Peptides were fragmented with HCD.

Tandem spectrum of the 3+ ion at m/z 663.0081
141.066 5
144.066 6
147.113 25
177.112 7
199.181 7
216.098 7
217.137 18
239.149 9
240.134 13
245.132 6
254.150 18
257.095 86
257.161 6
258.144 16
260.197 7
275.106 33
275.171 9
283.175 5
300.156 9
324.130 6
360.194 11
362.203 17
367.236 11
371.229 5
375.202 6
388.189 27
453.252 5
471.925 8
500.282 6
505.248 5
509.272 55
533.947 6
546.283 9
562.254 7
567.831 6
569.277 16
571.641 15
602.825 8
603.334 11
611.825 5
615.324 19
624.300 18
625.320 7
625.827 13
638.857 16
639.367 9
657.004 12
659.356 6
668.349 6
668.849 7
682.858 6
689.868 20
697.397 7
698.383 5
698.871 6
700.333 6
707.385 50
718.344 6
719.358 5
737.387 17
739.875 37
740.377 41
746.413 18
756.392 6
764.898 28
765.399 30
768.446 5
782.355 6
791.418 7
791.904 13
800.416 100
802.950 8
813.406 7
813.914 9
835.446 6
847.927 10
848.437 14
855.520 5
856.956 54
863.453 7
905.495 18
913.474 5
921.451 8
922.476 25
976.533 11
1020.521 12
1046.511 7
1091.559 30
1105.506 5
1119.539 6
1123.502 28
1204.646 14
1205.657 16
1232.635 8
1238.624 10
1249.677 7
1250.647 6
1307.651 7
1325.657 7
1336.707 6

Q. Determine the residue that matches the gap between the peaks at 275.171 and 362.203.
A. Observed difference: 87.032. Matching residue: serine (S). Residue mass: 87.032.

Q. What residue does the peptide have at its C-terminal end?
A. K, that is, lysine.

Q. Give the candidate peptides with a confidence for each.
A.
#1 (+42.01)-TMLADHAARQLLDFSQK: 99%

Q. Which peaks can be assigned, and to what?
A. y14^2+ (800.416), b2-18 (257.095), y4 (509.272), y15^2+ (856.956), y12^2+ (707.385), b13^2+ 13C (740.377), b13^2+ (739.875), b2 (275.106), y13^2+ 13C (765.399), y13^2+ (764.898), b3 (388.189), y16^2+ (922.476), y1 (147.113), y16^3+ (615.324), y5 (624.300), ML-28 internal (217.137), y3 (362.203), y6 (737.387), y2-17 (258.144), y10 (1205.657), b10^2+ (569.277), y11^2+ (638.857), y15^3+ (571.641), y15-17^2+ (848.437), y14-17^2+ (791.904), b11^2+ (625.827), p-18^3+ (657.004), y10^2+ (603.334), a3 (360.194), b15-18^2+ (847.927), LAD internal (300.156), b14^2+ 13C (813.914), y2 (275.171), b11-18 (1232.635), y14-18^2+ (791.418), SQ internal (216.098), b14^2+ (813.406), b11 (1250.647), y14^3+ (533.947), y13-17^2+ (756.392), ML internal (245.132), y2-18 (257.161), b10-18 (1119.539), y12-17^2+ (698.871), b1 (144.066), b7 (782.355), ADH internal (324.130), y16-18^2+ (913.474), b9^2+ (505.248), y12-18^2+ (698.383)